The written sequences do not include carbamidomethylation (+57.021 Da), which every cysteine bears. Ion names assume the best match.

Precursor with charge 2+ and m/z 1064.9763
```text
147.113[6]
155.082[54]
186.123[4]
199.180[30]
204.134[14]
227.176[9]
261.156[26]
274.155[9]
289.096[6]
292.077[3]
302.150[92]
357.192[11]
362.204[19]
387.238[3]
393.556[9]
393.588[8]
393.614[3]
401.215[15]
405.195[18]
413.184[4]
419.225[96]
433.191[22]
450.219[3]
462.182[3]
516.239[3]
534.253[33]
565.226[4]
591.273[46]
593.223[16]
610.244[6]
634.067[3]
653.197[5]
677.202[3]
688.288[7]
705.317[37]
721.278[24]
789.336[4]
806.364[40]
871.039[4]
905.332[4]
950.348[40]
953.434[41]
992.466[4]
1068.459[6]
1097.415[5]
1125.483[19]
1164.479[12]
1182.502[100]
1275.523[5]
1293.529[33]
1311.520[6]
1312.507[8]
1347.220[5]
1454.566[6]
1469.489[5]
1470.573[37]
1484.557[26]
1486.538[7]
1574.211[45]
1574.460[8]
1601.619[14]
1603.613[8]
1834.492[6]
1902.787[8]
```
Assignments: 147.113 y1+, 155.082 PG internal, 186.123 y2-H2O+, 199.180 a2+, 204.134 y2+, 227.176 b2+, 261.156 y3+, 289.096 CQ internal, 292.077 MC internal, 302.150 PGF internal, 362.204 y4+, 401.215 y5-H2O+, 419.225 y5+, 433.191 PGFM internal, 516.239 y6-H2O+, 534.253 y6+, 591.273 y7+, 593.223 PGFMC internal, 688.288 y8-NH3+, 705.317 y8+, 721.278 PGFMCQ internal, 789.336 y9-NH3+, 806.364 y9+, 953.434 y10+, 1068.459 y11+, 1125.483 y12+, 1182.502 y13+, 1293.529 y14-NH3+, 1601.619 y16+, 1902.787 y19+
First choice: IIPGFMCQGGDFTNGDGTGGK [0.99]
Modifications: only the fixed ones
Matched intensity: 71%
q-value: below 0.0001
Protein: Peptidyl-prolyl cis-trans isomerase (Q26565)
Order not shown by the fragments: P3-F5, M6-Q8

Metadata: Biological source: Schistosoma mansoni. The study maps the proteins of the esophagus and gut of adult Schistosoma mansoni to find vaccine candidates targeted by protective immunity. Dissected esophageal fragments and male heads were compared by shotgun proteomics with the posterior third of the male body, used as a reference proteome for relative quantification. The sample: material: esophageal fragment; time: adult, 45 days after mouse infection. Proteolytic enzyme: trypsin.